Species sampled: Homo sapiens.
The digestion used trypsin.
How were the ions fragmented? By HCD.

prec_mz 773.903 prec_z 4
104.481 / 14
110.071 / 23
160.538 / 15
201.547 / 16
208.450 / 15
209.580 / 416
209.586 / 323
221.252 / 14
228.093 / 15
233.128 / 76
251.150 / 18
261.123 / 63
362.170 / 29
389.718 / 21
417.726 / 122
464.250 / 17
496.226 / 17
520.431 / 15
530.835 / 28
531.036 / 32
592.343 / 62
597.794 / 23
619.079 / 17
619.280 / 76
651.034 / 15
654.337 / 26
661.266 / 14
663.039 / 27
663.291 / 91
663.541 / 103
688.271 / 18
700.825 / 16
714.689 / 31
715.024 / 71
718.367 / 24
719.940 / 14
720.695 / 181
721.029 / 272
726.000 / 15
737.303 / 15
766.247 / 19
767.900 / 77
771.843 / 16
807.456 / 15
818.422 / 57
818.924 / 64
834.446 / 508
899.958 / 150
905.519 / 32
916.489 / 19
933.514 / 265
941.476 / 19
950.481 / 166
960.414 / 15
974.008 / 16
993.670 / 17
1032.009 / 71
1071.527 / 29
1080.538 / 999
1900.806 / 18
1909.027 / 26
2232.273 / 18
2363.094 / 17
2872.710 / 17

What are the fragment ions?
807.456 (y7); 597.794 (y10 2+ +EEE); 654.337 (y11 2+ +L); 718.367 (y12 2+ +Q); 767.900 (y13 2+ +V); 818.422 (y14 2+ +T); 899.958 (y15 2+ +Y); 950.481 (y16 2+ +T); 1032.009 (y17 2+ +Y); 1080.538 (y18 2+ +P); 720.695 (y18 3+); 251.150 (b2 +HL); 592.343 (b5 +LID); 834.446 (b8 +ANG); 417.726 (b8 2+); 933.514 (b9 +V); 1071.527 (y18-H2O 2+); 916.489 (b9-NH3); 905.519 (a9); 233.128 (int(PY-CO)); 261.123 (int(PY)); 362.170 (int(PYT)); 110.071 (imm(H)); 721.029 (y18 3+ isotope); 818.924 (y14 2+ isotope)

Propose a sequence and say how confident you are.
#1 HLLIDANGVPYTYTVQLEEEPRGPPQR	near certain

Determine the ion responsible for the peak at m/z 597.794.
Assignment for m/z 597.794: y10 2+, i.e. the last 10 residues (EEEPRGPPQR), charge 2+.

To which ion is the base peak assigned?
Ion y18 2+ is the peak at m/z 1080.538: the last 18 residues (PYTYTVQLEEEPRGPPQR), charge 2+.